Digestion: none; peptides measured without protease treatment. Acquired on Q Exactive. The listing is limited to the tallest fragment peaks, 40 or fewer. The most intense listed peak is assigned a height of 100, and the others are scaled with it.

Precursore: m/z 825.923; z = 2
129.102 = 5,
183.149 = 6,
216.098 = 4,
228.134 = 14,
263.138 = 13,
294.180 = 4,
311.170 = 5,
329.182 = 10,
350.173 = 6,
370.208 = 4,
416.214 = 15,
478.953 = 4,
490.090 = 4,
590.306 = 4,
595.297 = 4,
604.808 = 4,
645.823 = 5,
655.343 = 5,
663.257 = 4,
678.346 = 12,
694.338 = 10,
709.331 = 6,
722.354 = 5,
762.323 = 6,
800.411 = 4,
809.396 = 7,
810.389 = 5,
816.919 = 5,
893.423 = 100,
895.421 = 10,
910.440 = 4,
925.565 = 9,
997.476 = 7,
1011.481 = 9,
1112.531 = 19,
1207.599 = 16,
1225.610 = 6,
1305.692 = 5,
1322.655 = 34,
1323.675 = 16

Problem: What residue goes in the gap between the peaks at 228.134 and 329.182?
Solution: Between the peaks lies a gap of 101.048, matching threonine (T), for which the residue mass is 101.048.

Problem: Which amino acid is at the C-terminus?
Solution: Proline, written P.

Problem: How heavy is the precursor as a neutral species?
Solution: Subtract 1.00728 from the m/z and multiply the result by 2: 1649.831 Da.

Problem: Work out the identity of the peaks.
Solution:
- y7, 722.354
- y8 +S, 809.396
- y9 +T, 910.440
- y10 +T, 1011.481
- y11 +T, 1112.531
- y12 +L, 1225.610
- y13 +P, 1322.655
- b2 +IN, 228.134
- b3 +T, 329.182
- y9-NH3, 893.423
- y12-H2O, 1207.599
- y12-NH3^2, 604.808
- b3-H2O, 311.170
- precursor-H2O^2, 816.919
- int NT, 216.098

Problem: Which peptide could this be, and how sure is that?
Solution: INTPLTTTSGNLHGQP
Assignment confidence: secure, 99%